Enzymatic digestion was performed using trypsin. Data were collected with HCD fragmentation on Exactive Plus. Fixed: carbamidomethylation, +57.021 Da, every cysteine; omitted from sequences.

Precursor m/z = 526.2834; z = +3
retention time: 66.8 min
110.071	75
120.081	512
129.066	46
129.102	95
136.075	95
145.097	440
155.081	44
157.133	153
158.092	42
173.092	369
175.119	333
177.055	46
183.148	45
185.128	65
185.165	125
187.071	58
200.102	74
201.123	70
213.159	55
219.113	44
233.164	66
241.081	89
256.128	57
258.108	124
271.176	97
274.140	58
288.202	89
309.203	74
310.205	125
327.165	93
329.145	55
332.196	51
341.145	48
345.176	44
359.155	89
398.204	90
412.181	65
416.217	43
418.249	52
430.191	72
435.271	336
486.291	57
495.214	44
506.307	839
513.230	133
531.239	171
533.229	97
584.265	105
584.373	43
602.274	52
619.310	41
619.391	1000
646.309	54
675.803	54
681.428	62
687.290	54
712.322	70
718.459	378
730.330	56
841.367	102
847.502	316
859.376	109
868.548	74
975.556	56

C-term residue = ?
R, that is, arginine.

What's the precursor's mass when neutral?
Neutral mass = 3 × (m/z − 1.00728) = 1575.828 Da.

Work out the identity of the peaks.
175.119: y1 | 288.202: y2 | 435.271: y3 | 506.307: y4 | 619.391: y5 | 718.459: y6 | 847.502: y7 | 975.556: y8 | 173.092: b2 | 274.140: b3 | 345.176: b4 | 416.217: b5 | 531.239: b6 | 602.274: b7 | 730.330: b8 | 859.376: b9 | 158.092: y1-NH3 | 271.176: y2-NH3 | 155.081: b2-H2O | 256.128: b3-H2O | 327.165: b4-H2O | 398.204: b5-H2O | 513.230: b6-H2O | 584.265: b7-H2O | 712.322: b8-H2O | 841.367: b9-H2O | 145.097: a2 | 157.133: int(IA-CO) | 185.128: int(IA) | 185.165: int(VI-CO) | 187.071: int(AD) | 200.102: int(AQ) | 213.159: int(VI) | 219.113: int(AF) | 258.108: int(QE) | 329.145: int(AQE) | 332.196: int(IAF) | 359.155: int(TAAD) | 120.081: immonium F

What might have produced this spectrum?
TATAADAQEVIAFIR
Reliability: near certain, 99%

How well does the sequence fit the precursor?
The calculated value is m/z 526.2825, and the resulting error is +1.7 ppm.

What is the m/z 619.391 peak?
That peak, m/z 619.391, is y5: the last 5 residues (IAFIR), charge 1+.